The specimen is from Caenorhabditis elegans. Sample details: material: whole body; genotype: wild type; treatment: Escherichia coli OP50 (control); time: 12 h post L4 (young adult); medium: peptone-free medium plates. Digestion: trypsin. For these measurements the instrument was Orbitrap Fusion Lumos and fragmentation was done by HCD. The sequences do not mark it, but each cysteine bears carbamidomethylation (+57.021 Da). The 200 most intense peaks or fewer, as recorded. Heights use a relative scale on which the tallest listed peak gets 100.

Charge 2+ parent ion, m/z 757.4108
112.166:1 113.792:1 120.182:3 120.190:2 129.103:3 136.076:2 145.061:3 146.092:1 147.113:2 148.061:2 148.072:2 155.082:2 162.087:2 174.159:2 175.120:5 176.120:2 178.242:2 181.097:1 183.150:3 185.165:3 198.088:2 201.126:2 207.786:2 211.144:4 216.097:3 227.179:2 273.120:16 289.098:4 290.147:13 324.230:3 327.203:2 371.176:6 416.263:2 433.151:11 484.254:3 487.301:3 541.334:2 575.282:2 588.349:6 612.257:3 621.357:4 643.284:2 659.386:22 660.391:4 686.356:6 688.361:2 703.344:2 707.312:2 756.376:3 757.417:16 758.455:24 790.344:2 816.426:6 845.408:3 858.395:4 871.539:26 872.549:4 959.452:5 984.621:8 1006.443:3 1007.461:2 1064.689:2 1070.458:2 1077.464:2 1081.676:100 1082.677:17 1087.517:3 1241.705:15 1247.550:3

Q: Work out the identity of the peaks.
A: b2 at 145.06, y1 at 175.12, int(PI-CO) at 183.15, int(PI) at 211.14, b3 at 273.12, int(QC) at 289.10, int(PIL) at 324.23, int(CPI) at 371.18, y4 at 416.26, b4 at 433.15, y5 at 487.30, y6 at 588.35, y12(2+) at 621.36, b6 at 643.28, y7 at 659.39, y7 M+1 at 660.39, precursor(2+) at 757.42, y9 at 871.54, y9 M+1 at 872.55, y10 at 984.62, y11 at 1081.68, y11 M+1 at 1082.68, y12 at 1241.71

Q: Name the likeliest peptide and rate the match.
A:
- SGQCPILVATAVAAR, 99%

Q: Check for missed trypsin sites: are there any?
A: No.

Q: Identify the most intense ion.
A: The peak at m/z 1081.676 is y11: the last 11 residues (PILVATAVAAR), charge 1+.